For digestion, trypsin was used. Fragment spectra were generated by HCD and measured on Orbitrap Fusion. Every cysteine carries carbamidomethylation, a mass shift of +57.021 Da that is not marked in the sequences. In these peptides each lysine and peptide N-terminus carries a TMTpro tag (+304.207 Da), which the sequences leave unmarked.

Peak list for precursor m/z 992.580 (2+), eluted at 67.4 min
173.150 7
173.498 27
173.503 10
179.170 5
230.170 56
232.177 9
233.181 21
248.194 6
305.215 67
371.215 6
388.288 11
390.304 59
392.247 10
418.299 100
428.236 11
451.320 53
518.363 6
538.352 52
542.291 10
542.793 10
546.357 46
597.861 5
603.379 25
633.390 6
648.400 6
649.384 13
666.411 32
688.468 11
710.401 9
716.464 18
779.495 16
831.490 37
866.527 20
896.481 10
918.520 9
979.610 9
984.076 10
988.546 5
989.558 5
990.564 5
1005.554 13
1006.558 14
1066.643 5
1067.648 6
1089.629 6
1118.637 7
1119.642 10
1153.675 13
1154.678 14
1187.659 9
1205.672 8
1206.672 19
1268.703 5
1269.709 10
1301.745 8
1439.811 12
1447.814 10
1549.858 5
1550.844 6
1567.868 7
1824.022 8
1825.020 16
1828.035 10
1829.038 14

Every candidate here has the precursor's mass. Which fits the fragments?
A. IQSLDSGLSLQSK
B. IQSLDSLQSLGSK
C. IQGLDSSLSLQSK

Candidate C, IQGLDSSLSLQSK. The b and y ion matches total 12 for A, 5 for B and 18 for C.

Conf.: near certain, 99%
Peak annotations:
* 305.215 = cleaved tag
* 390.304 = a1
* 418.299 = b1
* 451.320 = y1
* 518.363 = a2
* 538.352 = y2
* 546.357 = b2
* 603.379 = b3
* 648.400 = y3-H2O
* 649.384 = y3-NH3
* 666.411 = y3
* 688.468 = a4
* 716.464 = b4
* 779.495 = y4
* 831.490 = b5
* 866.527 = y5
* 918.520 = b6
* 979.610 = y6
* 984.076 = prec-NH3++
* 1005.554 = b7
* 1006.558 = b7 iso1
* 1066.643 = y7
* 1067.648 = y7 iso1
* 1118.637 = b8
* 1153.675 = y8
* 1154.678 = y8 iso1
* 1187.659 = b9-H2O
* 1205.672 = b9
* 1268.703 = y9